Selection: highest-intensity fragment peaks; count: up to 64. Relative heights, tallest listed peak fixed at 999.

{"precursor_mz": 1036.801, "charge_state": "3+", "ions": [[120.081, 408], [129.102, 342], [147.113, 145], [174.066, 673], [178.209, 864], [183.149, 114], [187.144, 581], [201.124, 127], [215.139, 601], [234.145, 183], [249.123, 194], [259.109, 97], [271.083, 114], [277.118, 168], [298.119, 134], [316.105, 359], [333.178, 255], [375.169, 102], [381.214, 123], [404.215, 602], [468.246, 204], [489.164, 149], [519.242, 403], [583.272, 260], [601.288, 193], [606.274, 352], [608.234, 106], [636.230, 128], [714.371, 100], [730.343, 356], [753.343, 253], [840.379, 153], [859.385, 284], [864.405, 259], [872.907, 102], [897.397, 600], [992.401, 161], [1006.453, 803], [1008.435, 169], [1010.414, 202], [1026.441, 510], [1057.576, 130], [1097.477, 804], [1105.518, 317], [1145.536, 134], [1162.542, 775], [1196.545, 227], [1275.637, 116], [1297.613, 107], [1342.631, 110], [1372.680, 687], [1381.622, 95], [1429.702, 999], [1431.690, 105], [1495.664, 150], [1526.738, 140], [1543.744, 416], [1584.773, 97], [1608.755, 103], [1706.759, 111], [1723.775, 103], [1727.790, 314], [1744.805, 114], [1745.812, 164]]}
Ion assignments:
y1 +K 147.113
y3 +GE 333.178
y4 +A 404.215
y5 +N[+0.9840] 519.242
y6 +S 606.274
y7 +F 753.343
y8 +S 840.379
y9 +G 897.397
y10 +E 1026.441
y11 +A 1097.477
y12 +V 1196.545
b2 +EF 277.118
b8 1010.414
b12 1495.664
b13 +L 1608.755
b14 +D 1723.775
y1-H2O 129.102
y10-H2O 1008.435
b2-H2O 259.109
b4-H2O 489.164
b5-H2O 636.230
b8-H2O 992.401
b14-NH3 1706.759
a2 249.123
int. TV 201.124
imm F 120.081
Call: EFDDFENILKEDLDSTVAEGSFSN[+0.9840]AGEK selected as M+1
Assignment confidence: good, 90%
Mods: deamidation on N24
Formula: C134H199N31O54
Calculated mass: 3106.3779 Da
Intensity explained: 38%
Cleavages seen: 16 of 27
Neutral mass: 3107.381 Da (M+1 peak)
Order not shown by the fragments: E1-F2, D3-I8, L9-D12, S15-T16, G26-E27

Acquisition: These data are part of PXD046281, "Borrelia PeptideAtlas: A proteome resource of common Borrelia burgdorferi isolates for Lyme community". Sample source (organism): Borreliella burgdorferi. Sample details: run type: fraction series; strain: B31-5A4; extract: total proteome, high pH reversed-phase fractionation; fraction: fraction 11.